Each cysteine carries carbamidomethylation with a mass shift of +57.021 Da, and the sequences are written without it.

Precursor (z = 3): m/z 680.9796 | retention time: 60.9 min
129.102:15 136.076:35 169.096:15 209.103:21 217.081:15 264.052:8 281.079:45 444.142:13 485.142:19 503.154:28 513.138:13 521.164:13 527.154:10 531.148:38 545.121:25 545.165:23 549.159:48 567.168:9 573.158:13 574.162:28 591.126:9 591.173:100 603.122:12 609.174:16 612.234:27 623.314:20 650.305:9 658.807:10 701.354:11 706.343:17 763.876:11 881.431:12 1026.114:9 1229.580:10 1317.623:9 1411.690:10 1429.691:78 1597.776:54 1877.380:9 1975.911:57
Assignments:
281.079,y2
444.142,y3
612.234,y5
209.103,b2
623.314,b6
1229.580,b11
658.807,b12(2+)
1429.691,b13
763.876,b14(2+)
1597.776,b15
217.081,y2-CH4SO
1411.690,b13-H2O
706.343,b13-H2O(2+)
136.076,Imm-Y
Peptide call: AHESVVKSEDFSLPAYM[+15.9949]D
Confidence in the match: 0.90
Elemental formula: C89H133N21O32S
Monoisotopic mass: 2039.9146 Da
Precursor error: +1.1 ppm
Share of listed intensity explained: 40%
Backbone bonds with an ion: 8 of 17
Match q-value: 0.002
From protein: Cytochrome c oxidase subunit 4 isoform 1, mitochondrial (COX4I1, P13073)
Species: Homo sapiens
Measured neutral mass: 2039.917 Da

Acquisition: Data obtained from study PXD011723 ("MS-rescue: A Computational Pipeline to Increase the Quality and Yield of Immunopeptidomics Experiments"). Origin (species): Homo sapiens. Sample conditions: strain: Jurkat; material: cells; health: T-cell acute lymphoblastic leukemia; treatment: lysis with sodium deoxycholate; dose: 0.25% (w/v); extract: HLA class I immunoprecipitation (W6/32); fraction: pooled odd fractions. Take into account that no protease digestion was applied to these peptides. The instrument used was Orbitrap Fusion Lumos.